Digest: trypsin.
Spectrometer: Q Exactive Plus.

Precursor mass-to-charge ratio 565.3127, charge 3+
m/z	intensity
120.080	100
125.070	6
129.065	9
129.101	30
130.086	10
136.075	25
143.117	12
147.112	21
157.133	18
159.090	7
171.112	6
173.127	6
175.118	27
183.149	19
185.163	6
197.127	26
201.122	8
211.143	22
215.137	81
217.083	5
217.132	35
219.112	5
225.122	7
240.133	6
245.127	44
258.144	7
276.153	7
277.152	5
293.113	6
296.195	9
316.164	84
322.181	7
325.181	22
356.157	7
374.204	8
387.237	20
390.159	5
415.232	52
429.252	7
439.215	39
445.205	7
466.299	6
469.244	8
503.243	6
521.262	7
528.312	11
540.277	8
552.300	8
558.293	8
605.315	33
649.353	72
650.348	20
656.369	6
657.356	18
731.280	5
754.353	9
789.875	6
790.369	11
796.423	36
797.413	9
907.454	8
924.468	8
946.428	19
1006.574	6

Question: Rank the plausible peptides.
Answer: EIPFAVIQFPLYEK
Conf.: almost certain
Other possibilities: nothing close

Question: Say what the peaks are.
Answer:
- 120.080: Imm-F
- 129.101: y1-H2O
- 130.086: y1-NH3
- 136.075: Imm-Y
- 143.117: internal AV-CO
- 147.112: y1
- 171.112: internal AV
- 183.149: internal IP-CO
- 211.143: internal IP
- 215.137: a2
- 217.132: internal PF-CO
- 219.112: internal FA
- 225.122: b2-H2O
- 245.127: internal PF
- 258.144: y2-H2O
- 276.153: y2
- 277.152: internal LY
- 293.113: internal YE
- 316.164: internal PFA
- 322.181: b3-H2O
- 325.181: y5 2+
- 374.204: internal PLY
- 415.232: internal PFAV
- 439.215: y3
- 469.244: b4-H2O
- 503.243: internal PLYE
- 528.312: internal PFAVI
- 540.277: b5-H2O
- 552.300: y4
- 558.293: b5
- 649.353: y5
- 656.369: internal PFAVIQ
- 657.356: b6
- 796.423: y6
- 907.454: y7-NH3
- 924.468: y7

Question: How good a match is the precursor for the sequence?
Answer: From the calculated m/z, 565.3115, an error of +2.1 ppm follows.

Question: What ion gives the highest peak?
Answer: Ion: Imm-F. m/z: 120.080. Corresponds to the immonium ion of phenylalanine.